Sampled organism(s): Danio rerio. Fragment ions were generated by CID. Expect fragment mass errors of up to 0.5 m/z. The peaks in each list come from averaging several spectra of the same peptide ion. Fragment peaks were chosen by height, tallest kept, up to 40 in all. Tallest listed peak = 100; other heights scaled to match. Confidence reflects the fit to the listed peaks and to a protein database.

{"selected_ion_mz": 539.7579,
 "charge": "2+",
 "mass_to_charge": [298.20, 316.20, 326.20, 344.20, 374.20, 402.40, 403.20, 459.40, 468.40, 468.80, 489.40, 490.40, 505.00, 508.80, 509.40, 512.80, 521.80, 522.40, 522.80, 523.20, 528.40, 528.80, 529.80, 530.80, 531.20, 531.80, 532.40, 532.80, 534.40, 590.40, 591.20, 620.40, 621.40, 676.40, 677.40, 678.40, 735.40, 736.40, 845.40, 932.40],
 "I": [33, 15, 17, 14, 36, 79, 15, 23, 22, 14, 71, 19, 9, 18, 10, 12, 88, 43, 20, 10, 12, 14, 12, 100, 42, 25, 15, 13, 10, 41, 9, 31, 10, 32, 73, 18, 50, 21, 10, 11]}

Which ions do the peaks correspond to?
m/z 402.40: y4
m/z 489.40: y5 +S
m/z 620.40: y6 +M
m/z 735.40: y7 +D
m/z 468.40: y9++ +SL
m/z 344.20: b3 +(+42.01)-TSL
m/z 459.40: b4 +D
m/z 590.40: b5 +M
m/z 677.40: b6 +S
m/z 845.40: b8 +PA
m/z 932.40: b9 +S
m/z 326.20: b3-H2O
m/z 530.80: prec-H2O++
m/z 403.20: y4 13C
m/z 490.40: y5 13C
m/z 621.40: y6 13C
m/z 678.40: b6 13C
m/z 736.40: y7 13C

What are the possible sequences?
1) (+42.01)-TSLDMSPASK (very high, 99%)